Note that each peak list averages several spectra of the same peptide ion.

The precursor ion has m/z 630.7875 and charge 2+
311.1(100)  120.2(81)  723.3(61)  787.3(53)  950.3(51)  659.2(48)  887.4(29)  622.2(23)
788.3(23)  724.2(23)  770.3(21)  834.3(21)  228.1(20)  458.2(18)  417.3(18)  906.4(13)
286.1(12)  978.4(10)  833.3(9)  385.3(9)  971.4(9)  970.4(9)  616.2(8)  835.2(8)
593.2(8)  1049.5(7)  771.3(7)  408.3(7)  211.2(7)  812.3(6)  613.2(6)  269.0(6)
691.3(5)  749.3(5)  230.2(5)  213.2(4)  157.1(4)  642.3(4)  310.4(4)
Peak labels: y6 = 723.3 | y8 = 950.3 | b2 = 311.1 | y1-H2O = 157.1 | y2-NH3 = 286.1 | y4-NH3 = 458.2 | y7-H2O = 833.3 | y7-NH3 = 834.3 | y7-H2O 2+ = 417.3 | y6 iso1 = 724.2 | y7-NH3 iso1 = 835.2
Peptide: FYVQTM(ox)GDQR (confidence 90%)
Mods: oxidation on M6; Molecular formula: C54H81N15O18S; Share of listed intensity explained: 43%; Order taken from the database: F1-Y2, V3-Q4, T5-R10

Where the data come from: The sample originates from Zea mays. Precursor fragmentation: HCD. Fragment tolerance: 0.5 m/z.